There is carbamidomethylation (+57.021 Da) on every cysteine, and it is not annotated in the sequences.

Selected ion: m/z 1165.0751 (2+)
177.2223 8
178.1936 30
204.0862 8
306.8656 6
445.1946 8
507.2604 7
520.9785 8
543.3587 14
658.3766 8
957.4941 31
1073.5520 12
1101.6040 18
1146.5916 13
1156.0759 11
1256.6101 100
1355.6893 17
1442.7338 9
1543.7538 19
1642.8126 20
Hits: {"EDKGTGVVTSVPSDSPDDIAALR": "high, 90%"}
Modified residues: none | Theoretical neutral mass: 2328.1445 Da | Precursor mass error: -3.8 ppm | Matched intensity: 70% | Bond coverage: 8 of 22 | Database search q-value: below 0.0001 | Organism: Homo sapiens | Measured neutral mass: 2328.136 Da | Stretches of unproven order: E1-V7, P12-D14, S15-D17, I19-R23
Ion assignments:
543.3587 y5
658.3766 y6
957.4941 y9
1256.6101 y12
1355.6893 y13
1442.7338 y14
1543.7538 y15
1642.8126 y16
1073.5520 b11
1156.0759 prec-H2O++

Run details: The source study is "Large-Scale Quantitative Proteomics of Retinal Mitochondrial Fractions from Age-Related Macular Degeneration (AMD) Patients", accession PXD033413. The sample originates from Homo sapiens. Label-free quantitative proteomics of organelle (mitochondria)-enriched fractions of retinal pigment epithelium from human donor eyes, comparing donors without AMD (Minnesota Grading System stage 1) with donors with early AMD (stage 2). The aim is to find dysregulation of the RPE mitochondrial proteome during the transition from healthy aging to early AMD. Experimental condition: material: retinal pigment epithelium, organelle-enriched fraction; clinical group: early AMD (Minnesota Grading System stage 2). The protease used was trypsin. These spectra were measured on Orbitrap Fusion Lumos.